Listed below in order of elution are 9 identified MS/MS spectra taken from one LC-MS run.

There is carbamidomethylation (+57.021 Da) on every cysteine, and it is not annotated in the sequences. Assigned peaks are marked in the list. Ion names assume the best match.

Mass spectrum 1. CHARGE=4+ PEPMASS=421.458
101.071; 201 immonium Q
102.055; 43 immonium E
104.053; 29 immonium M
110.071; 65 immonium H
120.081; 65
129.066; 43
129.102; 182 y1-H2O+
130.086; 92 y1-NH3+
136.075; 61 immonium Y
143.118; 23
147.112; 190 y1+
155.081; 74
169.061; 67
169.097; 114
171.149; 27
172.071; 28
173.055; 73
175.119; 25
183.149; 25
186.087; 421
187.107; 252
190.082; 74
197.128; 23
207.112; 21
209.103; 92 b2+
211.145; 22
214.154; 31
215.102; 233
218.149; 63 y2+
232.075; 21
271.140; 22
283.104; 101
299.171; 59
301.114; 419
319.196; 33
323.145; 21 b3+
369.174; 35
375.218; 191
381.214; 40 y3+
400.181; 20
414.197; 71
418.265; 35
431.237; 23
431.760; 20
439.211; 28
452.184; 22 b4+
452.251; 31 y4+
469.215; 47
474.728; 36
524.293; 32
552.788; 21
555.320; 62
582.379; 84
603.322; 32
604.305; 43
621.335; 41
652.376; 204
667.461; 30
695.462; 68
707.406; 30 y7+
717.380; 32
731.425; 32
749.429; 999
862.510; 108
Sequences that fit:
1) AHNEQGMAHAAIAYAK [90%]
Calculated mass: 1681.7995 Da
Likely interfering peptide: VDGQLPPHVTAK, 3+, precursor 421.23. Ions: 215.102 -> b2+, 319.196 -> y3+, 400.181 -> b4+, 418.265 -> y4+, 555.320 -> y5+, 652.376 -> y6+, 749.429 -> y7+, 862.510 -> y8+

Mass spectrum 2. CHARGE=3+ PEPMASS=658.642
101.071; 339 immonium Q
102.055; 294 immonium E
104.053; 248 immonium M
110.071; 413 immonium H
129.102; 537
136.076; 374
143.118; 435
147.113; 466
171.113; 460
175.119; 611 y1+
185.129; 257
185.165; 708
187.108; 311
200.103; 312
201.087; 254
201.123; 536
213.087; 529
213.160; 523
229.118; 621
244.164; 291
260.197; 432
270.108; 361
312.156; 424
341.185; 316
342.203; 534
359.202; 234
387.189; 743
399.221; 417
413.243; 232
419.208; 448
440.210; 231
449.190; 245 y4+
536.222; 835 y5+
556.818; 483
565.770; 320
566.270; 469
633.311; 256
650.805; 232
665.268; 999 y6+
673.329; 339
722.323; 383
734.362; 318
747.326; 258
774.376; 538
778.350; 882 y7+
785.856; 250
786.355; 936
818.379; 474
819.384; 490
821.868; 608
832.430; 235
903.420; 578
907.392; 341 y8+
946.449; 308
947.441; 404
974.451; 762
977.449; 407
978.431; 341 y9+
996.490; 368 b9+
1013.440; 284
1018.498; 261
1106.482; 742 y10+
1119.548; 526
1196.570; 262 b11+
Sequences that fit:
1) LTVHMQTGQAELESCGGR [90%]
Calculated mass: 1972.9095 Da

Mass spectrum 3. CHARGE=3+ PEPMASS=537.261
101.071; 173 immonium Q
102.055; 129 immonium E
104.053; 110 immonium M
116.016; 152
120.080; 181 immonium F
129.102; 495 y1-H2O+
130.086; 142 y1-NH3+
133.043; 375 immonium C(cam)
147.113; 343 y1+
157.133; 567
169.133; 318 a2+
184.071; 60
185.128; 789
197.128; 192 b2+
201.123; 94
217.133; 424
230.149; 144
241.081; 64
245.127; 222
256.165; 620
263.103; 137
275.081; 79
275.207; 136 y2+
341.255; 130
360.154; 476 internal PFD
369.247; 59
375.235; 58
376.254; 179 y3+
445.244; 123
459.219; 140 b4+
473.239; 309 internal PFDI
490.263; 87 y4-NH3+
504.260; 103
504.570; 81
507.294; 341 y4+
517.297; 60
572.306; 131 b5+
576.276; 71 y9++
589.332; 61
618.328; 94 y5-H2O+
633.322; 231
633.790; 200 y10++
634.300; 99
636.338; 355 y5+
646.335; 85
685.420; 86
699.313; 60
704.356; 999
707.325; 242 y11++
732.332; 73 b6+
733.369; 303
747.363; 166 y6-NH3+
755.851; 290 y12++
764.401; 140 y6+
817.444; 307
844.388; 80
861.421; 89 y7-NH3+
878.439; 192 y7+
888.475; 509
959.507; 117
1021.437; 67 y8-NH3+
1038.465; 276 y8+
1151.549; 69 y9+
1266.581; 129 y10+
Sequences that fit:
1) VPFDICNQEMTKK [99%]
Calculated mass: 1608.7640 Da

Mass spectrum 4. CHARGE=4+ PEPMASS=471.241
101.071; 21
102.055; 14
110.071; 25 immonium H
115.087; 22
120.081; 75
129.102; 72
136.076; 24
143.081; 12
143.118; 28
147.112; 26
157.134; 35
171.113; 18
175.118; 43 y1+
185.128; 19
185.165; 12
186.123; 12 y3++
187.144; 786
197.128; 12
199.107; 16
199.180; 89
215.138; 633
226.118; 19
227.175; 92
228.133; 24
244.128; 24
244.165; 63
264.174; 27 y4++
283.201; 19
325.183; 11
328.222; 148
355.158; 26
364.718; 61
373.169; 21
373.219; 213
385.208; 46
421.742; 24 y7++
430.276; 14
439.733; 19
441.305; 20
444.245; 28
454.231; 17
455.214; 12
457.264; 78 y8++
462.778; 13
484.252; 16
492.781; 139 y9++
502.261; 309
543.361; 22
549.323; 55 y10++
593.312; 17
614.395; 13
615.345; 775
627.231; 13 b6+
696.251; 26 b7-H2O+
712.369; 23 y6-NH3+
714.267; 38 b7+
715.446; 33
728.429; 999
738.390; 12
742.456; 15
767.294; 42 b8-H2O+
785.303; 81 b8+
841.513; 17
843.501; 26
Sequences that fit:
1) TAHDSDSALAAISDRVPR [90%]
Calculated mass: 1880.9341 Da

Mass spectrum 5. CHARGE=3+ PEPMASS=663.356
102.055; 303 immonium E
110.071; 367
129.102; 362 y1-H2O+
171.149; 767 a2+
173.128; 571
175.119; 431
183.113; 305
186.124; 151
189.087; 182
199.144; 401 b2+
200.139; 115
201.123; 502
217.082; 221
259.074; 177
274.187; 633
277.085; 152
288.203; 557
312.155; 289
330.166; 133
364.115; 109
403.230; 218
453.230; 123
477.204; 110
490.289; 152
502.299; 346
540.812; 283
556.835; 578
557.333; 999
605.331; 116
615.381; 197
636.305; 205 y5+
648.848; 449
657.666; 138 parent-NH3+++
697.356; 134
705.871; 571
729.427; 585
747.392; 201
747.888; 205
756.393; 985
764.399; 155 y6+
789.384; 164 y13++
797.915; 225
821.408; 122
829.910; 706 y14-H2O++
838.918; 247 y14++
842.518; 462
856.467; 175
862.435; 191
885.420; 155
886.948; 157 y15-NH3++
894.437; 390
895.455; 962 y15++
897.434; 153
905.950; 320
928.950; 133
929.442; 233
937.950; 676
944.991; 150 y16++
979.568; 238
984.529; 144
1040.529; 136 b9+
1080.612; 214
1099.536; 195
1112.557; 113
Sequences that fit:
1) VVLVDRNEDALKEICSK [90%]
Calculated mass: 1987.0408 Da
Likely interfering peptide: LSEM[Oxidation]TNSETHLNIVEVR, 3+, precursor 663.33. Ions: 175.119 -> y1+, 201.123 -> b2+, 274.187 -> y2+, 330.166 -> b3+, 403.230 -> y3+, 477.204 -> b4+, 502.299 -> y4+, 615.381 -> y5+, 729.427 -> y6+, 979.568 -> y8+, 1080.612 -> y9+

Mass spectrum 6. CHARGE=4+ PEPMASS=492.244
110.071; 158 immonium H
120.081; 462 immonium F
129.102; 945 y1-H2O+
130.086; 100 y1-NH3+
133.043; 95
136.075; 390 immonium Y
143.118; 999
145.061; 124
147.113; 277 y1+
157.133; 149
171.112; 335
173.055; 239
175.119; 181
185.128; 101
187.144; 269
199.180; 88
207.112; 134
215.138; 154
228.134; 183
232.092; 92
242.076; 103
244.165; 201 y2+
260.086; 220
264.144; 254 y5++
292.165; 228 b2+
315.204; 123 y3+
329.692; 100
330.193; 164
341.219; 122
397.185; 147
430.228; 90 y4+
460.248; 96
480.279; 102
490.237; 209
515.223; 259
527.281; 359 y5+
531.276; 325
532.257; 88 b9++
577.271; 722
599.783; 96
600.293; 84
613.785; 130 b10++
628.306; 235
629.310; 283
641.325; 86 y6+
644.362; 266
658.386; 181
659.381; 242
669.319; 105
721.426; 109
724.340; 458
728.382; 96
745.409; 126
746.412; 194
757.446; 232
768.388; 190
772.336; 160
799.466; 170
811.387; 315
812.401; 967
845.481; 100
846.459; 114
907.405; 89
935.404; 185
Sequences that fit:
1) YKPGFAHFDYVNPDAPK [99%]
Calculated mass: 1964.9421 Da
Likely interfering peptide: DGSFSWER, 2+, precursor 492.21. Ions: 173.055 -> b2+, 175.119 -> y1+, 260.086 -> b3+, 490.237 -> y3+, 577.271 -> y4+, 724.340 -> y5+

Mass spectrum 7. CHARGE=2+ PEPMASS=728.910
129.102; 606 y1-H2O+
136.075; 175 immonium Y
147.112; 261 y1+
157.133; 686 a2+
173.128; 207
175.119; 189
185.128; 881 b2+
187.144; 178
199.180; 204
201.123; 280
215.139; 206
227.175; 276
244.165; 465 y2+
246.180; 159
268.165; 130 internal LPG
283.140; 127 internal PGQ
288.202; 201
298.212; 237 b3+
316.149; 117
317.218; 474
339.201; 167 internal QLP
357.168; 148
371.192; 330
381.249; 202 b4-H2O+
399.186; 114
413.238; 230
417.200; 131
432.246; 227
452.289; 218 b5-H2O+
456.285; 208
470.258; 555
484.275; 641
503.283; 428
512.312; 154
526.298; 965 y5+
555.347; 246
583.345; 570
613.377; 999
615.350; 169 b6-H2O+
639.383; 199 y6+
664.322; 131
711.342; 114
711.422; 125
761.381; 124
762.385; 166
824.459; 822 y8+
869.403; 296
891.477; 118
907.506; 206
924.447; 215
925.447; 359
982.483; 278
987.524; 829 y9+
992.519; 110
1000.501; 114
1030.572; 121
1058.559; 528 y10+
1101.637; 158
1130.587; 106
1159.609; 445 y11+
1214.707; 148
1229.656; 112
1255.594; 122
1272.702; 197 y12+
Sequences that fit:
1) AILTAYGQLPGQPK [99%]
Calculated mass: 1455.8086 Da

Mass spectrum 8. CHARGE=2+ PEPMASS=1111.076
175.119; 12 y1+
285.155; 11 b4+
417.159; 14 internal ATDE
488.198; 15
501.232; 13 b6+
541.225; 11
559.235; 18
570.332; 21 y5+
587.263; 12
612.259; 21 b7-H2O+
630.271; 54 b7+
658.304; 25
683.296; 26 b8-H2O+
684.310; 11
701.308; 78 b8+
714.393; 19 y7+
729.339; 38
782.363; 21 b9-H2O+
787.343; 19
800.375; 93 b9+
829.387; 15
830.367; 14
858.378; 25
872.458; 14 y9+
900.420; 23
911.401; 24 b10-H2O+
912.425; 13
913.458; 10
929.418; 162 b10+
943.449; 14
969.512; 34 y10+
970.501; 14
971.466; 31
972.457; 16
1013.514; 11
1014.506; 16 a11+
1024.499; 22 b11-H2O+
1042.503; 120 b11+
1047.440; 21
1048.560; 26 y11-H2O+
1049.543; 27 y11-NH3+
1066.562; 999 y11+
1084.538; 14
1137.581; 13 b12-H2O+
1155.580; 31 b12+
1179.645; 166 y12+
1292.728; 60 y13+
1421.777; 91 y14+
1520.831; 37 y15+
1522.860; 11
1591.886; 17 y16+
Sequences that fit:
1) AAAATDEAVEIIPPGTGSPAQVR [99%]
Calculated mass: 2220.1386 Da

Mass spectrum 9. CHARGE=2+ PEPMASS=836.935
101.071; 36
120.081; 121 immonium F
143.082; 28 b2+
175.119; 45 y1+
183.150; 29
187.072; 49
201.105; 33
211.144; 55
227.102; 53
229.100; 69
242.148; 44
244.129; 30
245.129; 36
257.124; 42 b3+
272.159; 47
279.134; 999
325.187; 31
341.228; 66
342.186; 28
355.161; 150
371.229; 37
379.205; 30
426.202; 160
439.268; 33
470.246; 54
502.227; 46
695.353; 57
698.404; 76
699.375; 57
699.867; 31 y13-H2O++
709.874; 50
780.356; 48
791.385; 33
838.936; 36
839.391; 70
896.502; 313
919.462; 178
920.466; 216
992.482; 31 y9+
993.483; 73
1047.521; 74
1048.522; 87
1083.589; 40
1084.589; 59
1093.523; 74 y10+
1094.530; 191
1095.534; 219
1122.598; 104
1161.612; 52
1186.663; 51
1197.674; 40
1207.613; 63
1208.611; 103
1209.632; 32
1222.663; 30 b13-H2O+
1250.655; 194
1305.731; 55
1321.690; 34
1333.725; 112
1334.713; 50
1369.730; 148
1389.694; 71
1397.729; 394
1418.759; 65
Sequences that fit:
1) AANPLITGFNLAGEER [90%]
Calculated mass: 1671.8580 Da

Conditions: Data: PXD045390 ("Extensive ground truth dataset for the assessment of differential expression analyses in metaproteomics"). Protease used: trypsin. Spectra were recorded on Orbitrap Exploris 480 using HCD fragmentation.